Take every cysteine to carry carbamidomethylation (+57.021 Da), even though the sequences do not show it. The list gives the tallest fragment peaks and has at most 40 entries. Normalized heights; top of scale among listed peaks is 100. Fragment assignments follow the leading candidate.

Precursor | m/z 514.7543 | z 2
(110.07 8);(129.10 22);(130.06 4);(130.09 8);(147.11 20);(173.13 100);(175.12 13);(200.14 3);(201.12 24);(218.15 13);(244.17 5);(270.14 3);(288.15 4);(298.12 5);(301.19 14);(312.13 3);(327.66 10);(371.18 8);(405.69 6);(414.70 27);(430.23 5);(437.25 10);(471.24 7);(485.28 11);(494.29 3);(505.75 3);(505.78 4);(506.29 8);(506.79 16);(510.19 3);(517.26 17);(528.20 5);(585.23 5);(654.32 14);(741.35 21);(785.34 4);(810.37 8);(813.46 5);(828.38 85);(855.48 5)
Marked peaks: 147.11 [y1+ +K], 244.17 [y2+ +P], 301.19 [y3+ +G], 430.23 [y4+ +E], 517.26 [y5+ +S], 654.32 [y6+ +H], 327.66 [y6++], 741.35 [y7+ +S], 371.18 [y7++], 828.38 [y8+ +S], 414.70 [y8++], 471.24 [y9++ +L], 201.12 [b2+ +SL], 288.15 [b3+ +S], 785.34 [b8+], 129.10 [y1-H2O+], 130.09 [y1-NH3+], 810.37 [y8-H2O+], 405.69 [y8-H2O++], 270.14 [b3-H2O+], 173.13 [a2+], 505.75 [precursor-H2O++], 312.13 [internal-SSH], 110.07 [immonium H]
Likeliest peptide: SLSSHSEGPK
ID confidence: confident
Calculated mass: 1027.4934 Da; Backbone bonds with an ion: 9 of 9; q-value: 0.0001; Protein match: Serine/threonine-protein kinase LMTK2 (LMTK2, Q8IWU2); Protein's organism: Homo sapiens; Neutral mass: 1027.494 Da

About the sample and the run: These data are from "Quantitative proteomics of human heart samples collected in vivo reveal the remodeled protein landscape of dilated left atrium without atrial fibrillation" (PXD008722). Sample organism: Homo sapiens. Conditions of this sample: material: right atrium biopsy; clinical group: mitral valve regurgitation; fraction: 7. Digested with trypsin. Setup: Q Exactive, HCD.